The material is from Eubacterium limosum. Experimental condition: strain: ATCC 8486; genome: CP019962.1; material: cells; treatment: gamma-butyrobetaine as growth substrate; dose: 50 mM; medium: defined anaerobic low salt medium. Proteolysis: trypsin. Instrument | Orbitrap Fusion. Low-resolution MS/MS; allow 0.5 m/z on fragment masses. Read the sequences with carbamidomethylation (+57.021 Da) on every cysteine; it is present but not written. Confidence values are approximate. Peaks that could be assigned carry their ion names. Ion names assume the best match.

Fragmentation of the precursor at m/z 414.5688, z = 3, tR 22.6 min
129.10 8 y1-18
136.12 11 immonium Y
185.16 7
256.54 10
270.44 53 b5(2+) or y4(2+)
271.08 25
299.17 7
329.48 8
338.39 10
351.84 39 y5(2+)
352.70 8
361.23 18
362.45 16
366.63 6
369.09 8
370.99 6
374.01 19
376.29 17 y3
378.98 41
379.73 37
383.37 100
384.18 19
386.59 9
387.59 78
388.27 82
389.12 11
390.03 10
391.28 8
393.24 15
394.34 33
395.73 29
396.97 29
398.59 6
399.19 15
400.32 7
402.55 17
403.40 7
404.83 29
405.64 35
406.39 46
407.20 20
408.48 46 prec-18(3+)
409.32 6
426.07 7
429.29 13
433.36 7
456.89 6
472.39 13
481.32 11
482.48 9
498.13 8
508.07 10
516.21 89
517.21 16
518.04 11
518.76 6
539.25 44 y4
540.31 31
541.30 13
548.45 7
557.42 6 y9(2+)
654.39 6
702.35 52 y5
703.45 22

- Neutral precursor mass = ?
  1240.685 Da = 3 × (m/z − 1.00728).

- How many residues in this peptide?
  10 residues in total.

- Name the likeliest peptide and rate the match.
  KAIVQYYQTK 99%

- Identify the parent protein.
  alanine transaminase (B2M23_13150, A0AAC9QUW8), residues 79 to 88 (other genes whose proteins hold it: 2).